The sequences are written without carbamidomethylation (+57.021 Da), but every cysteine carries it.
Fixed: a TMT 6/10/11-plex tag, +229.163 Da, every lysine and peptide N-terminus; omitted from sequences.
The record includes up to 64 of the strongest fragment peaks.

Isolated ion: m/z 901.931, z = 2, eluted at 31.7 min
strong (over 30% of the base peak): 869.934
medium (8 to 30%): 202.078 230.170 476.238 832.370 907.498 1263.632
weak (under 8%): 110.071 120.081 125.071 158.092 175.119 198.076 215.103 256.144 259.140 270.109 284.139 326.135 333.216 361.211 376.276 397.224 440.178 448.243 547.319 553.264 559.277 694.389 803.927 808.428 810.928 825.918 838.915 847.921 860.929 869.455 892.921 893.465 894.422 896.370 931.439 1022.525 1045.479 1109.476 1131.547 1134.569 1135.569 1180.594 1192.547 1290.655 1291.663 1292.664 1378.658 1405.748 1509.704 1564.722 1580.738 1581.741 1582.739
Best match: MDM(ox)GTDVNFGTLTR
How sure: 99%
Molecular formula: C72[13C]4H124N19[15N]O26S2; Calculated monoisotopic mass: 1801.8542 Da; Share of listed intensity explained: 72%; Bonds covered: 9 of 13; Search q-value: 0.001; Source protein: Probable malate:quinone oxidoreductase (mqo, A0A0N1KRA7); Measured neutral mass: 1801.847 Da
Marked peaks:
120.08: immonium F
158.09: y_1-NH3
175.12: y_1
230.17: cleaved tag
259.14: y_2-NH3
333.22: a_1
361.21: b_1
448.24: a_2
476.24: b_2
547.32: y_5
559.28: b_3-CH4SO
694.39: y_6
808.43: y_7
832.37: b_6-CH4SO
869.93: prec-CH4SO 2+
892.92: prec-H2O 2+
896.37: b_6
907.50: y_8
931.44: b_7-CH4SO
1022.53: y_9
1045.48: b_8-CH4SO
1109.48: b_8
1180.59: y_11
1192.55: b_9-CH4SO
1263.63: y_12-CH4SO
1378.66: y_13-CH4SO
1509.70: b_12-H2O

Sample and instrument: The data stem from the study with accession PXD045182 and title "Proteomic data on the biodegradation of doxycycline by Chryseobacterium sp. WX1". The sample material stems from Chryseobacterium sp. P567. Sample conditions: strain: WX1; material: cells; time: 24 h; medium: doxycycline degradation medium. Digestion was done with trypsin. Note that the data were acquired on Orbitrap Exploris 480 with HCD fragmentation.